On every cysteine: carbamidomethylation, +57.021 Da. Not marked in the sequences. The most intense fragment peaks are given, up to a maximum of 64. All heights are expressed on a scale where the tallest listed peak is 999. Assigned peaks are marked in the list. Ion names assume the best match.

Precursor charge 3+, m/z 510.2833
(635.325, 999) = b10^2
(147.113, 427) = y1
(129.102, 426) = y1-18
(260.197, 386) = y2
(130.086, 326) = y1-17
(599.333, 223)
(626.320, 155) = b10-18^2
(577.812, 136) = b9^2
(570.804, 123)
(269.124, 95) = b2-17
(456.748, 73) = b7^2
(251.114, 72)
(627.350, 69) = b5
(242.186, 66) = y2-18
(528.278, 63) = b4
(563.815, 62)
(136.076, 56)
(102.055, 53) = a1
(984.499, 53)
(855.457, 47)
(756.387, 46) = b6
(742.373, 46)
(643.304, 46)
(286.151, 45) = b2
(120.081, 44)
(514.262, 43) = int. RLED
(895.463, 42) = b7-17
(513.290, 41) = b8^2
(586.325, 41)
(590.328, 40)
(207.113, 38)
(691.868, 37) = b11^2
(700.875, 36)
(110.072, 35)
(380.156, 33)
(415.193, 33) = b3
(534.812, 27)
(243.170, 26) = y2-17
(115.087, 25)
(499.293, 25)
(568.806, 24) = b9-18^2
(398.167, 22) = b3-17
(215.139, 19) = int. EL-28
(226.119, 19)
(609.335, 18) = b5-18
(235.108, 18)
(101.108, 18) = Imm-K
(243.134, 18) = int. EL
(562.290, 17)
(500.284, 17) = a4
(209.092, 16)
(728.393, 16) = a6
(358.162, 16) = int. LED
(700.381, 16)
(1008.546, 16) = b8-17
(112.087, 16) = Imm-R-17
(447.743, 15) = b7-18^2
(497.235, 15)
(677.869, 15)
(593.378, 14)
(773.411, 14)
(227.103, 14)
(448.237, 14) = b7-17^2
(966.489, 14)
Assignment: ERELVERLEDLK - 0.99
Modifications: none
Chemical formula: C65H113N19O23
Mass error: +1.6 ppm
Matched intensity: 75%
Taxon: Mus musculus
Measured neutral mass: 1527.828 Da
Residues whose order the peaks leave open: E1-R2

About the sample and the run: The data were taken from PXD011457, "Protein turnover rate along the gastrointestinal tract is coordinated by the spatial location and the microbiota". Sampled organism(s): Mus musculus. Recorded for this sample: fraction: SAX fraction pH 3. Proteolytic enzyme: trypsin. How were the ions fragmented? By HCD.